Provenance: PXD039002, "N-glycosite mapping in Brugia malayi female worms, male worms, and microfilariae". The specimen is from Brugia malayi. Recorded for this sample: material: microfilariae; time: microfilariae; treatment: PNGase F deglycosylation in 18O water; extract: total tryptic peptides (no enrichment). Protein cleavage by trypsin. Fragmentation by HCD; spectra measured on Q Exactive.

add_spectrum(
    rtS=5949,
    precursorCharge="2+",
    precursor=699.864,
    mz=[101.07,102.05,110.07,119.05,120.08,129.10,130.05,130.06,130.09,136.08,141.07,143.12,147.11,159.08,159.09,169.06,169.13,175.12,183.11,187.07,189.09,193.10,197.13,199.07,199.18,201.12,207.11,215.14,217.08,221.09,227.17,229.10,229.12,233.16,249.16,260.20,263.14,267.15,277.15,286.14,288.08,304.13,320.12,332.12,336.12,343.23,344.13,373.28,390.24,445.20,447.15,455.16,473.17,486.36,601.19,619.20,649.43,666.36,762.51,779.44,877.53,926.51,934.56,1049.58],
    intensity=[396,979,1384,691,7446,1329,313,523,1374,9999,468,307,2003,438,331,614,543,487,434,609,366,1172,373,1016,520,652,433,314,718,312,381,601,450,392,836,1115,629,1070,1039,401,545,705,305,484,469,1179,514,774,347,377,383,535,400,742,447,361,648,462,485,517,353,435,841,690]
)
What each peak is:
| m/z | ion |
|---|---|
| 136.08 | imm Y |
| 147.11 | y1 |
| 130.09 | y1-NH3 |
| 129.10 | y1-H2O |
| 193.10 | int GY-CO |
| 260.20 | y2 |
| 277.15 | int LY |
| 102.05 | a1 |
| 934.56 | y8 |
| 249.16 | int LY-CO |
| 373.28 | y3 |
| 486.36 | y4 |
| 1049.58 | y9 |
| 201.12 | int DL-CO |
| 649.43 | y5 |
| 169.06 | b2-H2O |
| 187.07 | b2 |
| 288.08 | int DGD |
| 199.18 | int LL-CO |
| 762.51 | y6 |
| 332.12 | b3-H2O |
| 336.12 | int GYD |
| 229.12 | int DL |
| 159.08 | a2 |
| 286.14 | int GDL |
| 447.15 | b4-H2O |
| 227.17 | int LL |
| 619.20 | b6-H2O |
| 877.53 | y7 |
| 390.24 | int LYL |
| 221.09 | int GY |
Ranking: {"EGYDGDLYLLLK": "99%"}
Share of listed intensity explained: 56%
Residues the ladder does not order: E1-G2